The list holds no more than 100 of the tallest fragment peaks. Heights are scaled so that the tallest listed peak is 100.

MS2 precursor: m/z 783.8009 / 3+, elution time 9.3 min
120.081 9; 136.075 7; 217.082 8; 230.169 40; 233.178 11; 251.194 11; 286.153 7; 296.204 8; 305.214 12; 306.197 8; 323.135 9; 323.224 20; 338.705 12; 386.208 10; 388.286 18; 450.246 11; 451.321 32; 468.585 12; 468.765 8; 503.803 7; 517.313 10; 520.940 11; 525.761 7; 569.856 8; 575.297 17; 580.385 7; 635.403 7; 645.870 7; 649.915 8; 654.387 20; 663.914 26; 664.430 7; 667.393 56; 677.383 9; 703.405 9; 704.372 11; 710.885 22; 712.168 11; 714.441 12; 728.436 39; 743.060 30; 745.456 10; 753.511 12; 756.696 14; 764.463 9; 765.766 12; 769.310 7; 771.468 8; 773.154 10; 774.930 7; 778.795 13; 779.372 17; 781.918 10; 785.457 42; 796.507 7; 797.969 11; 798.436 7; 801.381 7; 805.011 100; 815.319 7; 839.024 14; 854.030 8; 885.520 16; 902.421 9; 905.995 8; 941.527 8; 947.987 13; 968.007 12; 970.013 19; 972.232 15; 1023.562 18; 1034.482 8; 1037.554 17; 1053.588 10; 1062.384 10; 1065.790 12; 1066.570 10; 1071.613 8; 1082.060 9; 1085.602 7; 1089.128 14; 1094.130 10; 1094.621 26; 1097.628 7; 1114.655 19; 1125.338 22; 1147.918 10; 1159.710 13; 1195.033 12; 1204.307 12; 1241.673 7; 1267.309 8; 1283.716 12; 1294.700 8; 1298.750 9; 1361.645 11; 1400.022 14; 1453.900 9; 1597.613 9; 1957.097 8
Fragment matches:
ion	m/z
y3	667.393
b8++	785.457
b7++	728.436
y1	451.321
b6++	663.914
y6	1023.562
b10++	885.520
y8	1283.716
tag ion	305.214
imm(F)	120.081
b11-NH3++	941.527
Peptide: (tmtpro)-TK(tmtpro)VELFENLSEK(tmtpro)
Estimated probability: 98%
PTMs: a TMTpro tag on the N-terminus, a TMTpro tag on K2 and a TMTpro tag on K12 | Calculated monoisotopic mass: 2348.3773 Da | Precursor error: +1.5 ppm | Explained intensity: 20% | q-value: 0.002 | Species: Homo sapiens | Observed mass: 2348.381 Da | Residues the ladder does not order: T1-E4, L5-F6

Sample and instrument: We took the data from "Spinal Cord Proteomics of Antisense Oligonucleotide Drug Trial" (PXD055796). Sample organism: Homo sapiens. The sample: run type: fraction series; material: spinal cord tissue; extract: high-pH reversed-phase peptide fraction; fraction: 06. Cleavage enzyme: trypsin. Which instrument and fragmentation? Orbitrap Astral and HCD.